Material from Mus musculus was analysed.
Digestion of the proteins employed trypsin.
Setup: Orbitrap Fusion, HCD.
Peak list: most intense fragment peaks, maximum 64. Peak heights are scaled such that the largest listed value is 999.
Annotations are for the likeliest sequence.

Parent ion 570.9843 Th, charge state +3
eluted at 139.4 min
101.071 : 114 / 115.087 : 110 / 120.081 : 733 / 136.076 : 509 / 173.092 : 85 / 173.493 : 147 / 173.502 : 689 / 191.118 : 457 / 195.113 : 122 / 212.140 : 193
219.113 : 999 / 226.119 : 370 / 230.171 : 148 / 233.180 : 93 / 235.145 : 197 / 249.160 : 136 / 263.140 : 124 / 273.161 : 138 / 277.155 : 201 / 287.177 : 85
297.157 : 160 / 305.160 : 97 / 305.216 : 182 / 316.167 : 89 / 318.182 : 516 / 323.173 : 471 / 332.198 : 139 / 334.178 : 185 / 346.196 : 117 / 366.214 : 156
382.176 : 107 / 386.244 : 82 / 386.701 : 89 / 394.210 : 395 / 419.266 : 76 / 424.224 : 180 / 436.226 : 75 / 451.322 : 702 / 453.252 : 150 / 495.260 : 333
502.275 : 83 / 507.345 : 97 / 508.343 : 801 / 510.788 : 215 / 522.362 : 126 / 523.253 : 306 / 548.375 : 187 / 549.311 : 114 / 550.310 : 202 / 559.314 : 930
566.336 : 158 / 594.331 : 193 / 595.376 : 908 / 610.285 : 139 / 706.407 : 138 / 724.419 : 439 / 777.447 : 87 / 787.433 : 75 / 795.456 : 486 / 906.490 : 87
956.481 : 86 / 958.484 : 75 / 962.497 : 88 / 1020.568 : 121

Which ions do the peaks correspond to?
101.07 imm(Q); 120.08 imm(F); 136.08 imm(Y); 191.12 a(2); 195.11 PP internal; 219.11 b(2); 226.12 PQ internal; 235.15 VY-CO internal; 249.16 YL-CO internal; 263.14 VY internal; 277.16 YL internal; 297.16 PQA internal; 305.22 cleaved tag; 318.18 b(3); 323.17 PPQ internal; 334.18 AVY internal; 394.21 PPQA internal; 451.32 y(1); 453.25 y(6)-H2O^2; 502.28 y(7)-NH3^2; 508.34 y(2); 510.79 y(7)^2; 523.25 PPQAE internal; 550.31 y(8)-H2O^2; 559.31 y(8)^2; 566.34 a(5); 594.33 b(5); 595.38 y(3); 610.29 PPQAES internal; 706.41 y(4)-H2O; 724.42 y(4); 777.45 y(5)-H2O; 795.46 y(5); 906.49 y(6)-NH3; 1020.57 y(7)

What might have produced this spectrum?
FAVYLPPQAESGK(+304.21)
ID confidence: confident, 99%